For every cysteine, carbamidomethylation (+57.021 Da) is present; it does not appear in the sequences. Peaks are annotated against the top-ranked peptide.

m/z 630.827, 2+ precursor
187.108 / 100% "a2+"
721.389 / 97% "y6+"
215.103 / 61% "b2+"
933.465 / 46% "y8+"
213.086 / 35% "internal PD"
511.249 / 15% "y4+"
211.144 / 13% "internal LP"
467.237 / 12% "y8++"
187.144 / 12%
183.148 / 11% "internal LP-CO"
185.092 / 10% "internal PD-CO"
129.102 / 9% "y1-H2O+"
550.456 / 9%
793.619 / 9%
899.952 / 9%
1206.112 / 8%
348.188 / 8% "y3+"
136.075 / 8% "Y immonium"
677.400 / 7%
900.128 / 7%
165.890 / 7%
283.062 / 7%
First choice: DVLPDPLYNSK - 0.99
Mods: none | Chemical formula: C57H89N13O19 | Calculated monoisotopic mass: 1259.6398 Da | Bond coverage: 5 of 10 | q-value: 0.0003 | Protein: Small ribosomal subunit protein uS7 (rpsG, A0A0D7XKA8) | Position in protein: 11-21 | Species: Bacillus amyloliquefaciens | Precursor neutral mass: 1259.639 Da

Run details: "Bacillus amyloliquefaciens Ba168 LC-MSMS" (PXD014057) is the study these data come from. Organism(s): Bacillus amyloliquefaciens. Sample details: strain: Ba168 (CGMCC 6462); material: culture supernatant proteins; medium: inorganic nitrogen medium (glucose, ammonium sulfate); time: 72 h; extract: ammonium sulfate precipitate, tryptic digest. Proteins were proteolysed with trypsin. The peptides were measured on Q Exactive.